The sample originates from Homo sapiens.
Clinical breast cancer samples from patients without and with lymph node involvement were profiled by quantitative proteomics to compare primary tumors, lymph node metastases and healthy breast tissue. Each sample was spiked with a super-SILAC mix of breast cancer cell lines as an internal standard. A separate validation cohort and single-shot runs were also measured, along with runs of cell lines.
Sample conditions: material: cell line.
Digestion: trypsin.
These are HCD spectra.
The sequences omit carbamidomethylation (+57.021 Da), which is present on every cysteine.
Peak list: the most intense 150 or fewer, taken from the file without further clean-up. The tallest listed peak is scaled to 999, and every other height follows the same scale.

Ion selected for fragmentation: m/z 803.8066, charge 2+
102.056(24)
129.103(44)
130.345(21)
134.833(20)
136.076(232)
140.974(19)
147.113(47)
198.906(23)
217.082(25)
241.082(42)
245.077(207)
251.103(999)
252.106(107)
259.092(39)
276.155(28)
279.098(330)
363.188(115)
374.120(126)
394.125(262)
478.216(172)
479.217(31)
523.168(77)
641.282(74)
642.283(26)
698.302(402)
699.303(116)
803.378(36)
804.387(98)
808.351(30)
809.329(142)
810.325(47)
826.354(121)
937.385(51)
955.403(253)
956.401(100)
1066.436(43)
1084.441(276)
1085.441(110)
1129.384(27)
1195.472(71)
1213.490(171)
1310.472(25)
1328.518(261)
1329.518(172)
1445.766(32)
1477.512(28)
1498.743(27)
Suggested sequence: DYDEEEQGYDSEK, 0.99
Elemental formula: C66H91N15O32; Protein match: Serine/arginine-rich splicing factor 11 (SRSF11, Q05519); Residues: 424-436; Taxon: Homo sapiens; Measured neutral mass: 1605.599 Da
Ion assignments:
251.103: a2
698.302: y6
279.098: b2
1084.441: y9
394.125: b3
1328.518: y11
955.403: y8
136.076: imm(Y)
245.077: int. DE
478.216: y4
1329.518: y11 iso1
1213.490: y10
809.329: y7-17
374.120: int. DEE
826.354: y7
699.303: y6 iso1
363.188: y3
1085.441: y9 iso1
252.106: a2 iso1
956.401: y8 iso1
523.168: b4
641.282: y5
1195.472: y10-18
937.385: y8-18
810.325: y7-17 iso1
147.113: y1
129.103: y1-18
1066.436: y9-18
241.082: int. EE-18
259.092: int. EE
479.217: y4 iso1
808.351: y7-18
276.155: y2
642.283: y5 iso1
217.082: int. SE
102.056: imm(E)